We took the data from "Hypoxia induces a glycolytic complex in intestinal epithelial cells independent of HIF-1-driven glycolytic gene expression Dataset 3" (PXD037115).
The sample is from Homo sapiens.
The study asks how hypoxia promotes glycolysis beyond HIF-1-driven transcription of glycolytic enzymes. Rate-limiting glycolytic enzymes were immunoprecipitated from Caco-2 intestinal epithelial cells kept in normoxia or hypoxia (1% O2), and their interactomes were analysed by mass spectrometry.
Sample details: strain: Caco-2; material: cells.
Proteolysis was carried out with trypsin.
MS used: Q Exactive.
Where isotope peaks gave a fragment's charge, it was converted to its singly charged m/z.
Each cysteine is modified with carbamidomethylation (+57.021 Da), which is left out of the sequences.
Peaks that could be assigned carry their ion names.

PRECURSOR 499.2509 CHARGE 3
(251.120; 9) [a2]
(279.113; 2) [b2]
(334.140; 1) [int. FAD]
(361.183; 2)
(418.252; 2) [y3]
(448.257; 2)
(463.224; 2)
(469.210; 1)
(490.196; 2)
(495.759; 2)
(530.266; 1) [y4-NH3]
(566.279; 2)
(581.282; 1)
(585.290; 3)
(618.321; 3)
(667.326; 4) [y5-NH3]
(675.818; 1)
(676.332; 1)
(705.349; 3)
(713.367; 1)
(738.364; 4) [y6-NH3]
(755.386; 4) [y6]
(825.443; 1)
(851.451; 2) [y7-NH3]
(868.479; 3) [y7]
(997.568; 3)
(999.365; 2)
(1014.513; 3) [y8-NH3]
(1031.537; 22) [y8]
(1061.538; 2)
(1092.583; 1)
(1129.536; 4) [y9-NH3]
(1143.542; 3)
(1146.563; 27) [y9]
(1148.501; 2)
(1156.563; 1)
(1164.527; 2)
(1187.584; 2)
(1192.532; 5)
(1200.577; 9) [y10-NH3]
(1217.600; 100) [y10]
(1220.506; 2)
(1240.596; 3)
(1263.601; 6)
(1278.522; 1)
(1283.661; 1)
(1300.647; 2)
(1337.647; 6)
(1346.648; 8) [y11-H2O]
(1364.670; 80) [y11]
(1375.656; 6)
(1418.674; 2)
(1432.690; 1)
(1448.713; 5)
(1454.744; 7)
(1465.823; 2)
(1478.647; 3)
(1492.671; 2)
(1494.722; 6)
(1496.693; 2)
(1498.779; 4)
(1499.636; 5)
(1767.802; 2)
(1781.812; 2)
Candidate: MFADYLAHESRR
Estimated confidence: 0.90
PTMs: none | Calculated monoisotopic mass: 1494.7038 Da | Precursor error: +18.1 ppm | Backbone bonds with an ion: 7 of 11 | Protein match: Coatomer subunit epsilon (COPE, O14579) | Taxon: Homo sapiens | Measured neutral mass: 1494.731 Da | Order not fixed by the main ion series: A7-E9, S10-R12